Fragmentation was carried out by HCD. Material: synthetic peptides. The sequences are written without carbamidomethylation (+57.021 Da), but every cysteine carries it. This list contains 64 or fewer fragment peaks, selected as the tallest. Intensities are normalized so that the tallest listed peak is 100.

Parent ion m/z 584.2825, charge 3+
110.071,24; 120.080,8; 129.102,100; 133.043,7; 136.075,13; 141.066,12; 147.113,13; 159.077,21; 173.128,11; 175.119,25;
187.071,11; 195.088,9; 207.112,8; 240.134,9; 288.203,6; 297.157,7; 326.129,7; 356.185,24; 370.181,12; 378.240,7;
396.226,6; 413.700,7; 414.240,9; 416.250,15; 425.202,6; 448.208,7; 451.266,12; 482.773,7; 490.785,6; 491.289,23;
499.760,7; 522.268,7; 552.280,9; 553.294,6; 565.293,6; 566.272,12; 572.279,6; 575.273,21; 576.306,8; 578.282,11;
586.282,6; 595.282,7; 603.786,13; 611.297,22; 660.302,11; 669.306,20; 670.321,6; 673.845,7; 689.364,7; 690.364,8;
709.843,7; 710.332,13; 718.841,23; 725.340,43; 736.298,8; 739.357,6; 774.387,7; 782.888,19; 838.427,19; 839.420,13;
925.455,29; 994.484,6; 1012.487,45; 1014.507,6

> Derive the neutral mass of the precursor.
The value is 1749.826 Da, the product of (m/z − 1.00728) and 3.

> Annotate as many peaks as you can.
175.12 is y1 +R, 288.20 is y2 +I, 451.27 is y3 +Y, 611.30 is y4 +C, 725.34 is y5 +N, 838.43 is y6 +L, 925.46 is y7 +S, 1012.49 is y8 +S, 575.27 is y9 2+ +H, 603.79 is y10 2+ +G, 669.31 is y11 2+ +M, 718.84 is y12 2+ +V, 782.89 is y13 2+ +K, 187.07 is b2 +GE, 739.36 is b7, 370.18 is b7 2+, 413.70 is b8 2+ +S, 994.48 is y8-H2O, 566.27 is y9-H2O 2+, 660.30 is y11-H2O 2+, 709.84 is y12-H2O 2+, 710.33 is y12-NH3 2+, 297.16 is b3-H2O, 396.23 is b4-H2O, 448.21 is b9-H2O 2+, 159.08 is a2, 578.28 is prec-H2O 3+, 195.09 is internal GH, 326.13 is internal MGH, 110.07 is Imm-H, 133.04 is Imm-C(cam), 136.08 is Imm-Y

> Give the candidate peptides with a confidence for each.
GEKVMGHSSLNCYIR, probability 0.99